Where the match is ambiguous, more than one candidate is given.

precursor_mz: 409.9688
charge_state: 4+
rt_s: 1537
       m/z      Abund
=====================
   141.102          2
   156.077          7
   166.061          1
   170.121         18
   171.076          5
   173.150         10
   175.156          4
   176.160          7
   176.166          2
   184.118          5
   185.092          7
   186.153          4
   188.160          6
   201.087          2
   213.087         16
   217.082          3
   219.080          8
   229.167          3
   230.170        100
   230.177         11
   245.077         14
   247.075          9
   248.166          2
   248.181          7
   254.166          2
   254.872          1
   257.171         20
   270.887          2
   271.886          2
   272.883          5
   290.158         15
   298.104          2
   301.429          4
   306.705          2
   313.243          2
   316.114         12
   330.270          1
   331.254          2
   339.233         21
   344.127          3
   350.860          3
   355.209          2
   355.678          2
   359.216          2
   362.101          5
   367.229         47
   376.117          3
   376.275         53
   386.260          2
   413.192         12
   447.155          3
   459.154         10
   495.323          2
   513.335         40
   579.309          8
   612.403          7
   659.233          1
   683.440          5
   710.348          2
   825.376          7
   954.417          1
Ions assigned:
m/z 376.28: y1 +K(+229.16)
m/z 513.34: y2 +H
m/z 257.17: y2 2+
m/z 612.40: y3 +V
m/z 306.71: y3 2+
m/z 683.44: y4 +A
m/z 367.23: b1 +(+229.16)-H
m/z 184.12: b1 2+
m/z 579.31: b3 +PD
m/z 290.16: b3 2+
m/z 710.35: b4 +M
m/z 355.68: b4 2+
m/z 825.38: b5 +D
m/z 413.19: b5 2+
m/z 954.42: b6 +E
m/z 495.32: y2-H2O
m/z 339.23: a1
m/z 185.09: internal PD-CO
m/z 201.09: internal EA
m/z 213.09: internal PD
m/z 217.08: internal DE-CO
m/z 219.08: internal DM-CO
m/z 245.08: internal DE
m/z 247.08: internal DM
m/z 298.10: internal DEA-H2O
m/z 316.11: internal DEA
m/z 344.13: internal PDM
m/z 362.10: internal DMD
m/z 376.12: internal MDE
m/z 447.16: internal MDEA
m/z 459.15: internal PDMD
m/z 659.23: internal PDMDEA
m/z 230.17: tag ion
Putative IDs:
#1 (+229.16)-HPDMDEAVHK(+229.16) (confidence 0.99)
PTMs: a TMT 6/10/11-plex tag on the N-terminus and a TMT 6/10/11-plex tag on K10 | Theoretical neutral mass: 1635.8445 Da | Error: +1.0 ppm | Backbone bonds with an ion: 8 of 9 | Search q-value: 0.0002 | Taxon: Mus musculus | Precursor neutral mass: 1635.846 Da | Order not fixed by the main ion series: P2-D3

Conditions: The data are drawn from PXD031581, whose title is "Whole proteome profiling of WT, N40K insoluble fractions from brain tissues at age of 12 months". The biological material was derived from Mus musculus. Sample details: run type: fraction series; material: hippocampus; time: 12 months of age; extract: RIPA-insoluble fraction (8 M urea, 2% SDS); tmt mix: wild type and N40K transgenic; fraction: 28. Proteins were digested with trypsin. Spectra were acquired by HCD fragmentation; the instrument was Q Exactive HF.